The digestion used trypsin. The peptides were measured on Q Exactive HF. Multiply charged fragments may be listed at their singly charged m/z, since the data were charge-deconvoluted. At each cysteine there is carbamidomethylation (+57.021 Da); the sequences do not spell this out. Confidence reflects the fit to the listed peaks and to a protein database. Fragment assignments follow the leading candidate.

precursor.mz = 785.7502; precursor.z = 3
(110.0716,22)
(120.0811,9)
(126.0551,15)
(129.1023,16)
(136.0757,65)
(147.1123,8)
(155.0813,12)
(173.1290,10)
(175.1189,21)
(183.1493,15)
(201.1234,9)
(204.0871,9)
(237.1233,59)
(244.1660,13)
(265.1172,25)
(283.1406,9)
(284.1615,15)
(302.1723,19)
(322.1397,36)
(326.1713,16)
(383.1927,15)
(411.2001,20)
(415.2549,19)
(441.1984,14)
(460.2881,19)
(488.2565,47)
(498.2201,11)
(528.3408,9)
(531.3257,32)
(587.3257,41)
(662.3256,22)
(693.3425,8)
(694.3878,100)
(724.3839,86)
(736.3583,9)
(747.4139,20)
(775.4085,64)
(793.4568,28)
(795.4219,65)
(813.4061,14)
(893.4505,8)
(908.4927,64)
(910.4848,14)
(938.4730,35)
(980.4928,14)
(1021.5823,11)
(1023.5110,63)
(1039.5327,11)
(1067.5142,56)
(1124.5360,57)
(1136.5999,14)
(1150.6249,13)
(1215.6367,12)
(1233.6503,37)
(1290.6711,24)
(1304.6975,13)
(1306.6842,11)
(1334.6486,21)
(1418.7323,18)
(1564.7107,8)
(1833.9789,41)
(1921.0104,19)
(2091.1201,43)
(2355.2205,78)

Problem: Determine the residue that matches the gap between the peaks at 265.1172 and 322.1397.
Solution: The separation is 57.0225, consistent with glycine (G) at residue mass 57.0215.

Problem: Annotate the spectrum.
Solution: 175.1189 y1; 488.2565 y4; 587.3257 y5; 724.3839 y6; 795.4219 y7; 1021.5823 y9; 1150.6249 y10; 1833.9789 y16; 1921.0104 y17; 2091.1201 y19; 265.1172 b2; 322.1397 b3; 1334.6486 b12; 237.1233 a2; 2355.2205 parent; 173.1290 internal LS-28; 201.1234 internal LS; 110.0716 imm H; 136.0757 imm Y

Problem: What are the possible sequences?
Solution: TYGLSPDKETLEILAHVANQR, 0.99

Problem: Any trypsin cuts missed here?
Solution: The number of missed sites is 1: after K8.

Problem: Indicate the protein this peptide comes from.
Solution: UspA domain-containing protein (LOC100839206, I1HCF1), residues 74 to 94.

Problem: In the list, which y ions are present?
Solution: y1, y4, y5, y6, y7, y9, y10, y16, y17 and y19.

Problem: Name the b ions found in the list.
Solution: b2, b3 and b12.